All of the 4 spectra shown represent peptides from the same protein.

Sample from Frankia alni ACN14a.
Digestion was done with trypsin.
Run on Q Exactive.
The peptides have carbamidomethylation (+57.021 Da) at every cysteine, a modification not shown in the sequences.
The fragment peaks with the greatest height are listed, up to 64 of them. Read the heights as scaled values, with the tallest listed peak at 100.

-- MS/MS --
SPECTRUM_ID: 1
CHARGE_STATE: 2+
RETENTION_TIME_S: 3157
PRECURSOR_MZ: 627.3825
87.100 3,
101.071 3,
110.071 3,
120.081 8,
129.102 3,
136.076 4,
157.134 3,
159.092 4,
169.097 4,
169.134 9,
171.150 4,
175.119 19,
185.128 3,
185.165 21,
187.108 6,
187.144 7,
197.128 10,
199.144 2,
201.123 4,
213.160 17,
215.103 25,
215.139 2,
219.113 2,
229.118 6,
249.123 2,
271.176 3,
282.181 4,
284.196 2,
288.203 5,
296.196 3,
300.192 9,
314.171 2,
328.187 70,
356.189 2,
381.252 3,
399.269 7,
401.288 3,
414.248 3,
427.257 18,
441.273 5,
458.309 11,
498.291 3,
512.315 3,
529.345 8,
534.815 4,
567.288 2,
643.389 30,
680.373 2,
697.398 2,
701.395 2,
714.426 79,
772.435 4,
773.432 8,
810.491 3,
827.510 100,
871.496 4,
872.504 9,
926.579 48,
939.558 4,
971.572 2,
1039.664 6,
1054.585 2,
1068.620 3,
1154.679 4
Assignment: VDIVIANAGIIR
Estimated confidence: 0.99
Alternatives: none in contention
Fragment ions: 827.510 y8; 714.426 y7; 328.187 b3; 926.579 y9; 643.389 y6; 215.103 b2; 185.165 internal-IV-CO; 175.119 y1; 427.257 b4; 213.160 internal-IV; 458.309 y4; 300.192 a3; 529.345 y5; 229.118 internal-DI; 1039.664 y10; 187.108 a2; 288.203 y2; 441.273 internal-DIVI; 1154.679 y11; 201.123 internal-DI-CO; 810.491 y8-NH3; 512.315 y5-NH3; 157.134 internal-IA-CO; 185.128 internal-IA; 401.288 y3; 271.176 y2-NH3; 697.398 y7-NH3; 284.196 internal-VIA

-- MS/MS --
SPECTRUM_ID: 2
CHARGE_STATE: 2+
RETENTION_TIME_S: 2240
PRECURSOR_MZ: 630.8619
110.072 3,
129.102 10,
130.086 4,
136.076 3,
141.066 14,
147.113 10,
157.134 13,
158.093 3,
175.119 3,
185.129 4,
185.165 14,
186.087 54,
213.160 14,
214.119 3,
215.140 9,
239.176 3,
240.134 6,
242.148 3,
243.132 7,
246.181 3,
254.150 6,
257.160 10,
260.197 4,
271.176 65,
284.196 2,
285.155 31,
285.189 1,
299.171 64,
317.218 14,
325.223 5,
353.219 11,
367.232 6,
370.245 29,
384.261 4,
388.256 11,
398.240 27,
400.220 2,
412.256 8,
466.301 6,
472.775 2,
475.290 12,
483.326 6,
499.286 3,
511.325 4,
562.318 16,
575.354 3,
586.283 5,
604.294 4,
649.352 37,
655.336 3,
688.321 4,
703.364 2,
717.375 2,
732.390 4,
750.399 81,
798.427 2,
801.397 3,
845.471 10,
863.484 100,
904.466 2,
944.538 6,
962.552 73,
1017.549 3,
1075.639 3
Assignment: GGAIVLTSSSAGLK
Estimated confidence: 0.99
Alternatives: none in contention
Fragment ions: 863.484 y9; 750.399 y8; 962.552 y10; 271.176 a4; 299.171 b4; 186.087 b3; 649.352 y7; 370.245 y4-H2O; 398.240 b5; 562.318 y6; 317.218 y3; 185.165 internal-IV-CO; 213.160 internal-IV; 157.134 internal-AI-CO; 475.290 y5; 388.256 y4; 147.113 y1; 129.102 y1-H2O; 845.471 y9-H2O; 215.140 internal-LT; 944.538 y10-H2O; 483.326 a6; 732.390 y8-H2O; 185.129 internal-AI; 511.325 b6; 260.197 y2; 130.086 y1-NH3; 1075.639 y11; 242.148 internal-GAI; 158.093 a3; 472.775 y10-H2O++; 284.196 internal-AIV

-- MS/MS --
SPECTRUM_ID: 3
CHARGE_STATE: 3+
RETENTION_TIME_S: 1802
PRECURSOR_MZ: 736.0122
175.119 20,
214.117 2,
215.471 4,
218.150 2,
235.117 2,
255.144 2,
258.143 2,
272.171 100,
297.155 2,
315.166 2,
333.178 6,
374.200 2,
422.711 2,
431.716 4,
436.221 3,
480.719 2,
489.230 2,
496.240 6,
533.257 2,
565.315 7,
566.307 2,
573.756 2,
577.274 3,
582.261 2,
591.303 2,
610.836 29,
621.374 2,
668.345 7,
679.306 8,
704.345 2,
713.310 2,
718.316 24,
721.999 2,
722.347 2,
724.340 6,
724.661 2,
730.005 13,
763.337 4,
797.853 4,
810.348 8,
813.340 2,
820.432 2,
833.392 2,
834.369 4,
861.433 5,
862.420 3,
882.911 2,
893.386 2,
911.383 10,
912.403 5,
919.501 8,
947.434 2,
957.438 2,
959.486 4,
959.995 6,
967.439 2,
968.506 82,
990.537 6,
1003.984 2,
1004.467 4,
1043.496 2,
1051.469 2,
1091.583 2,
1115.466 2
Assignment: VNTIHPTGVATGM[Oxidation]TMNESMAK
Estimated confidence: 0.99
Alternatives: none in contention
Fragment ions: 730.005 parent-H2O+++; 919.501 b9; 810.348 y7; 679.306 y6; 565.315 b5; 990.537 b10; 436.221 y4; 214.117 b2; 820.432 b8; 218.150 y2; 315.166 b3; 893.386 y8-H2O; 297.155 b3-H2O; 1091.583 b11; 713.310 y14-H2O++

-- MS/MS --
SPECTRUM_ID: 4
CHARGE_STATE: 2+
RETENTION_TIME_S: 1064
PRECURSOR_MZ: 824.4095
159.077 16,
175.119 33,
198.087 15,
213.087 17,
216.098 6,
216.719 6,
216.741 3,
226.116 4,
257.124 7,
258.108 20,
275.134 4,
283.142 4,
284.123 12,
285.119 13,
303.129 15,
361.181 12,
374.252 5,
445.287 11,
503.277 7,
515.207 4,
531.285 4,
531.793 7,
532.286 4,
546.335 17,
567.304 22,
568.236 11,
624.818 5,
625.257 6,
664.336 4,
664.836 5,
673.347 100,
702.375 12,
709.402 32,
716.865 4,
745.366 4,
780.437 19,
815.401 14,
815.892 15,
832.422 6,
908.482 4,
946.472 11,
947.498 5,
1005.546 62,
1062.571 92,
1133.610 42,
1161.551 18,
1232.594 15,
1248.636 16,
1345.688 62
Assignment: GTGSPDAGPQAYTAAKR
Estimated confidence: 0.99
Alternatives: none in contention
Fragment ions: 673.347 y13++; 1062.571 y10; 1345.688 y13; 1005.546 y9; 1133.610 y11; 175.119 y1; 709.402 y6; 567.304 y11++; 780.437 y7; 213.087 internal-PD; 546.335 y5; 159.077 b2; 1248.636 y12; 303.129 b4; 815.892 parent-NH3++; 198.087 b3-H2O; 815.401 parent-H2O++; 285.119 b4-H2O; 284.123 internal-PDA; 568.236 b7-H2O; 445.287 y4; 531.793 y10++; 503.277 y9++; 625.257 b8-H2O; 216.098 b3; 374.252 y3; 664.836 y13-NH3++; 624.818 y12++; 716.865 y14++; 664.336 y13-H2O++; 745.366 y15++; 275.134 a4; 515.207 b6; 908.482 y8; 226.116 internal-PQ; 283.142 internal-GPQ

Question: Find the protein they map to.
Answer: Dehydrogenase (FRAAL0356, Q0RTR6).

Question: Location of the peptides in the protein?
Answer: VDIVIANAGIIR (124-135), GGAIVLTSSSAGLK (174-187), GTGSPDAGPQAYTAAKR (188-204), VNTIHPTGVATGMTMNESMAK (224-244).

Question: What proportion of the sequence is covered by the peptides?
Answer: 21% of the protein: 64 of 299 residues.